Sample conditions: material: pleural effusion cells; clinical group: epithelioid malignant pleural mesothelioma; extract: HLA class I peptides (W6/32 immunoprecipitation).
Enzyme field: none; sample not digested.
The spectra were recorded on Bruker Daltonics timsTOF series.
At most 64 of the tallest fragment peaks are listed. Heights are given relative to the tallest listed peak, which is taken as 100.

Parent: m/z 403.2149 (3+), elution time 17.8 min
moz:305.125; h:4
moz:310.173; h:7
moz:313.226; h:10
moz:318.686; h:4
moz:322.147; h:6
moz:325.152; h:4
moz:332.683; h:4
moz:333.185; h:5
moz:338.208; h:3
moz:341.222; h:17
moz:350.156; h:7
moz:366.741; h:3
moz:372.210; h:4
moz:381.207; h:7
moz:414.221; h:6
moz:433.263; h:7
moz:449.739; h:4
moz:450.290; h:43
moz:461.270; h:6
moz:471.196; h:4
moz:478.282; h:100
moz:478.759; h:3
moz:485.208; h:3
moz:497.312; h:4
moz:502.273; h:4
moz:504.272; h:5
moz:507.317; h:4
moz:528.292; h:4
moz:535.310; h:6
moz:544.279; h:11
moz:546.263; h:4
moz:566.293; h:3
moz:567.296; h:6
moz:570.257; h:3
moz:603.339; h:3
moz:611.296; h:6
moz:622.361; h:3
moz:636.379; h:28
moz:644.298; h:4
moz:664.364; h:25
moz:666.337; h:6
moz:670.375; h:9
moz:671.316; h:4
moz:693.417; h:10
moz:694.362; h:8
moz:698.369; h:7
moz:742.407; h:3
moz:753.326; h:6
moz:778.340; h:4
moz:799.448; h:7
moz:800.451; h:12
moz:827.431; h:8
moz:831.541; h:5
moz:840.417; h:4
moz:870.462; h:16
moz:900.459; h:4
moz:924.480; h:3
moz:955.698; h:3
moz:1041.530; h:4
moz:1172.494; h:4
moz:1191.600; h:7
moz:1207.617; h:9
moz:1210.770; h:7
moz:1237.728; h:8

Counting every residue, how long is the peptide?
Residue count: 9.

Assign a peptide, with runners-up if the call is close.
RALHWYAKY [0.99]

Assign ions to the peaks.
y2 = 310.173; a3 = 313.226; b5(2+) = 332.683; b3 = 341.222; y3 = 381.207; b6(2+) = 414.221; b7(2+) = 449.739; a4 = 450.290; b4-NH3 = 461.270; b4 = 478.282; y4 = 544.279; b5 = 664.364; b6 = 827.431; prec = 1207.617

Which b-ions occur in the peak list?
b3, b4, b5, b6 and b7.

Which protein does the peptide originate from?
Volume-regulated anion channel subunit LRRC8C (LRRC8C, Q8TDW0), residues 118 to 126.

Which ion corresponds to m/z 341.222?
You are looking at b3 at m/z 341.222, which corresponds to the first 3 residues (RAL), charge 1+.